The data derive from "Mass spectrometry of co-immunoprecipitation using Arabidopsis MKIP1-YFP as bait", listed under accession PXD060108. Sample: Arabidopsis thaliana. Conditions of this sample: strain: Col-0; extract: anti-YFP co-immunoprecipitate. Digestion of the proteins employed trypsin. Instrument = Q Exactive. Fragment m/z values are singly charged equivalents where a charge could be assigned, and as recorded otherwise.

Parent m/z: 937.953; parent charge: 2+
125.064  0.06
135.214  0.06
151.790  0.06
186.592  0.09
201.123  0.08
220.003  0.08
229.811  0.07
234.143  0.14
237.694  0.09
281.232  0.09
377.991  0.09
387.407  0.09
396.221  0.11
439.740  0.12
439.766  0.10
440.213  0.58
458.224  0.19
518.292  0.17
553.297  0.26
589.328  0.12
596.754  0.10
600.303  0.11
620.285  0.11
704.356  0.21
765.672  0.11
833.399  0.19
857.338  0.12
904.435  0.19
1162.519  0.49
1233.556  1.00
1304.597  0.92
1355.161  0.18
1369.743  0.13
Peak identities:
201.123: a2+
234.143: y2+
440.213: b5-H2O+
458.224: b5+
518.292: y5+
553.297: b6-H2O+
589.328: y6+
704.356: y7+
833.399: y8+
904.435: y9+
1162.519: y11+
1233.556: y12+
1304.597: y13+
Top candidate: DIAGTLAAEEAEDAGQVSK
Chance of being right: 0.99
Lower-ranked matches: n/a
Modifications: none | Formula: C77H127N21O33 | Calculated mass: 1873.8905 Da | Bond coverage: 10 of 18 | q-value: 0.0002 | Order taken from the database: D1-T5, G15-V17, S18-K19